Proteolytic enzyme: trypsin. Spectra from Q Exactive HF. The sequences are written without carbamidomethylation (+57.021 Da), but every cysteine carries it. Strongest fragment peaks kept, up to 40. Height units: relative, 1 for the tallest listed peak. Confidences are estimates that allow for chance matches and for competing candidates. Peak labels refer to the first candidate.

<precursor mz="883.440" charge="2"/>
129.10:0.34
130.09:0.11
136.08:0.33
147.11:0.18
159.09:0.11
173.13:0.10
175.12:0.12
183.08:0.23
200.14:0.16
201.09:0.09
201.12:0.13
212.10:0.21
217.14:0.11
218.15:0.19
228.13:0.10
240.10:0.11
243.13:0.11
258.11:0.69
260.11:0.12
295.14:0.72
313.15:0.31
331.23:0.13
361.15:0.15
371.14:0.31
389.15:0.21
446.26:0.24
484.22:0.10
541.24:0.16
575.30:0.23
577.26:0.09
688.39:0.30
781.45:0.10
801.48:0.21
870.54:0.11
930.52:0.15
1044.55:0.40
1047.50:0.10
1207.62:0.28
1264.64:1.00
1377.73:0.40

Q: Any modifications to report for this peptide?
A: No modifications to list.

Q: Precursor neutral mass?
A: In daltons, 1764.865, from (m/z − 1.00728) × 2.

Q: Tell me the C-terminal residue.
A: K = lysine.

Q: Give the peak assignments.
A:
147.11 y1 +K
218.15 y2 +A
331.23 y3 +I
446.26 y4 +D
575.30 y5 +E
688.39 y6 +L
801.48 y7 +I
930.52 y8 +E
1044.55 y9 +N
1207.62 y10 +Y
1264.64 y11 +G
1377.73 y12 +L
201.09 b2 +EA
258.11 b3 +G
389.15 b4 +M
129.10 y1-H2O
130.09 y1-NH3
200.14 y2-H2O
201.12 y2-NH3
183.08 b2-H2O
240.10 b3-H2O
371.14 b4-H2O
484.22 b5-H2O
541.24 b6-H2O
361.15 a4
243.13 internal EI
260.11 internal AGM
136.08 imm(Y)

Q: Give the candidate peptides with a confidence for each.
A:
* EAGMLGYNEILEDIAK	confident, 99%